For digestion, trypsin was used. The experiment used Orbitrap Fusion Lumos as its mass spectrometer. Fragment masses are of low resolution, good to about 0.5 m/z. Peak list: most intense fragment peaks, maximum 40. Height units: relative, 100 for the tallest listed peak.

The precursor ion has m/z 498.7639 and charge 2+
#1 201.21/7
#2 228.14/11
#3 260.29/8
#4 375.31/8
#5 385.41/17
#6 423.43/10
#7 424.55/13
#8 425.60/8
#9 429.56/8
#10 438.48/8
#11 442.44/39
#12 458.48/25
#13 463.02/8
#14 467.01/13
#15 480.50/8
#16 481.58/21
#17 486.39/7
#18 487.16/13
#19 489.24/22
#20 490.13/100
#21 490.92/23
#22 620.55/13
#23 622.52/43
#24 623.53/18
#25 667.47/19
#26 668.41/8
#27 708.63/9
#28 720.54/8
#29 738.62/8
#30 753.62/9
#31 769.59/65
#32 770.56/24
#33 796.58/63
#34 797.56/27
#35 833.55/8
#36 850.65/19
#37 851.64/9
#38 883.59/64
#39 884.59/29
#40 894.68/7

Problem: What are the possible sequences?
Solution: LNM[+15.9949]GAAYLK (prob. 0.99)

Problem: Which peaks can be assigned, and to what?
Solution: b(2) 228.14; y(2) 260.29; b(3) 375.31; y(7)++ 385.41; y(3) 423.43; y(8)++ 442.44; b(5)-NH3 486.39; precursor-H2O++ 490.13; y(6) 622.52; y(6) isotope 623.53; b(7)-NH3 720.54; y(7) 769.59; y(7) isotope 770.56; b(8)-NH3 833.55; b(8) 850.65; b(8) isotope 851.64; y(8) 883.59; y(8) isotope 884.59

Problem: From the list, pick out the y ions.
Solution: y2, y3, y6, y7 and y8.

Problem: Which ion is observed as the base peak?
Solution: The ion observed at m/z 490.13 is precursor-H2O++. It represents the whole peptide after loss of water.

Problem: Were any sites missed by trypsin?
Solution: No.

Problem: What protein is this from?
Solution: Cupin type-1 domain-containing protein (SELMODRAFT_159799, D8SZZ4), residues 267 to 275.